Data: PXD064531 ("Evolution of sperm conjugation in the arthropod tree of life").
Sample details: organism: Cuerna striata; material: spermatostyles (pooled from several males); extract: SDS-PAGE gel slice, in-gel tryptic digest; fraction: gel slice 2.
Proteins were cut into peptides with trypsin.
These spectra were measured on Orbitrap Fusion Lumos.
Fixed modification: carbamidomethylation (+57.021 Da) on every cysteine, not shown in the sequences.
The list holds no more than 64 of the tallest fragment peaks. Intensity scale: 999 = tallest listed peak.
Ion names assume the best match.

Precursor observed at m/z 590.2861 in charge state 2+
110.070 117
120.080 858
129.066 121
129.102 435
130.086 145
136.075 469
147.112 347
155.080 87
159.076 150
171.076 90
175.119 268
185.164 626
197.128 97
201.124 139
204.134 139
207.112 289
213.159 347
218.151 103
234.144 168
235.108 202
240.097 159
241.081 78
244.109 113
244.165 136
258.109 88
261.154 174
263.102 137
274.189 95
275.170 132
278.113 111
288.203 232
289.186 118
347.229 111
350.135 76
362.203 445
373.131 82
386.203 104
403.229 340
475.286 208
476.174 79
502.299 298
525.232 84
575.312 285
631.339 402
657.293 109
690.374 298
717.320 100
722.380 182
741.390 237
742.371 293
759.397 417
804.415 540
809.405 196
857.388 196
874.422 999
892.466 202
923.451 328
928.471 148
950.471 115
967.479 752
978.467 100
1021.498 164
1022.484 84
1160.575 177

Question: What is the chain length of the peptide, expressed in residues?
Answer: Number of residues: 11.

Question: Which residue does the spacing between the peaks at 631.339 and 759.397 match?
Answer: The gap equals 128.058 and corresponds to glutamine (Q), which has a residue mass of 128.059.

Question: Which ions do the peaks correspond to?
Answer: 147.112 is y1 +K | 218.151 is y2 +A | 289.186 is y3 +A | 403.229 is y4 +N | 502.299 is y5 +V | 631.339 is y6 +E | 759.397 is y7 +Q | 874.422 is y8 +D | 1021.498 is y9 +F | 159.076 is b2 +AS | 129.102 is y1-H2O | 130.086 is y1-NH3 | 201.124 is y2-NH3 | 386.203 is y4-NH3 | 741.390 is y7-H2O | 742.371 is y7-NH3 | 350.135 is int. SFD | 373.131 is int. DQE | 120.080 is imm F

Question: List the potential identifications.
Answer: ASFDQEVNAAK (confidence 0.99)

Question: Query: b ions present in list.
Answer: b2.

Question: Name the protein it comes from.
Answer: Band 7 domain-containing protein (g.13810, A0A1B6EPR5, Cuerna arida), residues 224 to 234.

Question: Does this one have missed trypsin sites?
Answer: Count: 0.